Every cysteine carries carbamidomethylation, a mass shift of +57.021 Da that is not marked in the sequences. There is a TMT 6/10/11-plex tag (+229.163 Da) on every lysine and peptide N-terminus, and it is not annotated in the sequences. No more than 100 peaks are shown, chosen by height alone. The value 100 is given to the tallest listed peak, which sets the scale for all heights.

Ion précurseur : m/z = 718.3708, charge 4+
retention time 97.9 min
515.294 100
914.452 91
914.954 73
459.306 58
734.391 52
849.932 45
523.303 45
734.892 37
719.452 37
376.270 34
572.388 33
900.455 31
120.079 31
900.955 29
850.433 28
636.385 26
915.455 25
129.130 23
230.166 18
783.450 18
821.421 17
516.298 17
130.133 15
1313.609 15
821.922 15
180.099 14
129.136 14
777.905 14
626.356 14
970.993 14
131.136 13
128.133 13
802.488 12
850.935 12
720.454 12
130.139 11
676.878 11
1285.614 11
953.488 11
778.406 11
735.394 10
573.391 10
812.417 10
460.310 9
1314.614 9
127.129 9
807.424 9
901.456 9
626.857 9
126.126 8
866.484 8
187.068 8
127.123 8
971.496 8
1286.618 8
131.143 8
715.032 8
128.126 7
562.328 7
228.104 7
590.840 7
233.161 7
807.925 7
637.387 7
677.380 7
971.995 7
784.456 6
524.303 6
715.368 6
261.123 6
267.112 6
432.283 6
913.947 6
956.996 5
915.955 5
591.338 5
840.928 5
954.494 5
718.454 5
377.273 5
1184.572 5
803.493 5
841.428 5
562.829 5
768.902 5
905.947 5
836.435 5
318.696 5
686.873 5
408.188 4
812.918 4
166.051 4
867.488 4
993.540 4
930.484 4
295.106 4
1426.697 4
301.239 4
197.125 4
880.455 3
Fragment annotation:
b3 515.294
b16^2 914.452
b16^2 iso1 914.954
y2-CH4SO 459.306
b12^2 734.391
b15^2 849.932
y2 523.303
b12^2 iso1 734.892
y4-CH4SO 719.452
y1 376.270
y3-CH4SO 572.388
immonium F 120.079
b15^2 iso1 850.433
y3 636.385
b16^2 iso2 915.455
reporter 129.130
intact tag 230.166
y4 783.450
b14^2 821.421
b3 iso1 516.298
reporter 130.133
b14^2 iso1 821.922
reporter 129.136
b13^2 777.905
b10^2 626.356
b17^2 970.993
reporter 131.136
reporter 128.133
b15^2 iso2 850.935
y4-CH4SO iso1 720.454
reporter 130.139
b11^2 676.878
b13^2 iso1 778.406
b12^2 iso2 735.394
y3-CH4SO iso1 573.391
b14-H2O^2 812.417
y2-CH4SO iso1 460.310
reporter 127.129
b10^2 iso1 626.857
reporter 126.126
y5-CH4SO 866.484
internal GE 187.068
reporter 127.123
b17^2 iso1 971.496
reporter 131.143
reporter 128.126
b8^2 562.328
b9^2 590.840
y3 iso1 637.387
b11^2 iso1 677.380
b17^2 iso2 971.995
y4 iso1 784.456
y2 iso1 524.303
internal LM[+15.9949] 261.123
internal M[+15.9949]F-CO 267.112
b16^2 iso3 915.955
b9^2 iso1 591.338
b15-H2O^2 840.928
y1 iso1 377.273
b15-H2O^2 iso1 841.428
b8^2 iso1 562.829
b13-H2O^2 768.902
b16-NH3^2 905.947
y3^2 318.696
internal LM[+15.9949]F 408.188
b14-H2O^2 iso1 812.918
y5-CH4SO iso1 867.488
b7-NH3 993.540
y5 930.484
internal M[+15.9949]F 295.106
b6-NH3 880.455
First choice: GLDPERIIGATDSSGELM[+15.9949]FLM[+15.9949]K
Reliability: almost certain, 99%
Share of listed intensity explained: 83%
Taxon: Mus musculus
Order taken from the database: G1-D3, P4-I8

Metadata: Origin (species): Mus musculus. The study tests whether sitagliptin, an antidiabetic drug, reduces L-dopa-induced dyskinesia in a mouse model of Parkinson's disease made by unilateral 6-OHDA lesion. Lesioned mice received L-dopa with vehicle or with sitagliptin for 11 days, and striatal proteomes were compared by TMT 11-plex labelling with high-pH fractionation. The sample: run type: fraction series; material: striatum; mixed conditions: vehicle + L-dopa and sitagliptin + L-dopa; fraction: fraction 05. Protein cleavage by trypsin. Peptides were fragmented with HCD and the spectra were recorded on Orbitrap Exploris 240.